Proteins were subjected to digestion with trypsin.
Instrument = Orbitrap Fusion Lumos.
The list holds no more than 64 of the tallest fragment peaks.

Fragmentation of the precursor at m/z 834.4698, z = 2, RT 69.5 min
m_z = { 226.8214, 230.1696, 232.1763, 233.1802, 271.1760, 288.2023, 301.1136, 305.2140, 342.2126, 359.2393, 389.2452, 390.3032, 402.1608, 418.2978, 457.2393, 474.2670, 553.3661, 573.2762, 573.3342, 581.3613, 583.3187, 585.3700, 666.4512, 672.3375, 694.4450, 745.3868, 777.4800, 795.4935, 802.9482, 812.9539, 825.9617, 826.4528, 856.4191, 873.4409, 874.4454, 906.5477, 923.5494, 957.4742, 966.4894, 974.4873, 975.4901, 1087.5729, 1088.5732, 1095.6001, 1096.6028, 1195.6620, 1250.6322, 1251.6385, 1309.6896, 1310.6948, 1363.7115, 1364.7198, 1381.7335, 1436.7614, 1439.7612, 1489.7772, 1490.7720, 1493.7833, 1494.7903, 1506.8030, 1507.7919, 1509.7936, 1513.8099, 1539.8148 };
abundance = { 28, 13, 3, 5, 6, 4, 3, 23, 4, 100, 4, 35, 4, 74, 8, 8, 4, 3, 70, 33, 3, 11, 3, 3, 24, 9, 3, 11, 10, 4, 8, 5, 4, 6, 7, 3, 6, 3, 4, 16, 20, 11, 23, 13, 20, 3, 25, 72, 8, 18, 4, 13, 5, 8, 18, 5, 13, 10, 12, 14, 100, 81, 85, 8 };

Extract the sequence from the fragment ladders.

Precursor record: m/z 834.4698 | charge 2+ | neutral mass 1666.925 Da.

y series, read from the C-terminus, beginning at water plus a proton (19.018):
y2 288.2023: +269.1845 = a gap, perhaps L/I + R
y3 359.2393: +71.0370 = A
y4 474.2670: +115.0277 = D
y5 573.3342: +99.0672 = V
y7 745.3868: +172.0526 = a gap, perhaps D + G
y8 873.4409: +128.0541 = Q
y9 974.4873: +101.0464 = T
y10 1087.5729: +113.0856 = L/I
y11 1250.6322: +163.0593 = Y
Step from the last y ion to MH+: 417.30 = L/I with the terminal +304.21

The b ladder begins at 1.007 (a proton) and is read from the N-terminus:
b1 418.2978: +417.2905 = L/I with the terminal +304.21
b2 581.3613: +163.0635 = Y
b3 694.4450: +113.0837 = L/I
b4 795.4935: +101.0485 = T
b5 923.5494: +128.0559 = Q
b7 1095.6001: +172.0507 = a gap, perhaps D + G
b9 1309.6896: +214.0895 = a gap, perhaps D + V
Remainder from the last b ion to MH+ minus water: 340.23 = residues not identified by this step

These singly charged ions give only part of the sequence: (tmtpro)-LYLTQ<172.0507>VDA<269.1845>. Leu and Ile weigh the same, so both are written L.

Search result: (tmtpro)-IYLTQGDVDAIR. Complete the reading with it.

Gap 172.0507 -> GD (172.048)
Gap 269.1845 -> IR (269.185)
Peptide mass: 1666.921 Da (calculated).

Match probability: 0.99
Peak labels: [(288.2023, "y2 +IR"), (359.2393, "y3 +A"), (474.2670, "y4 +D"), (573.3342, "y5 +V"), (745.3868, "y7 +GD"), (873.4409, "y8 +Q"), (974.4873, "y9 +T"), (1087.5729, "y10 +L"), (1250.6322, "y11 +Y"), (418.2978, "b1 +(tmtpro)-I"), (581.3613, "b2 +Y"), (694.4450, "b3 +L"), (795.4935, "b4 +T"), (923.5494, "b5 +Q"), (1095.6001, "b7 +GD"), (1309.6896, "b9 +VD"), (271.1760, "y2-NH3"), (342.2126, "y3-NH3"), (457.2393, "y4-NH3"), (856.4191, "y8-NH3"), (777.4800, "b4-H2O"), (1363.7115, "b10-NH3"), (390.3032, "a1"), (553.3661, "a2"), (666.4512, "a3"), (301.1136, "internal QGD"), (402.1608, "internal TQGD"), (305.2140, "intact tag")]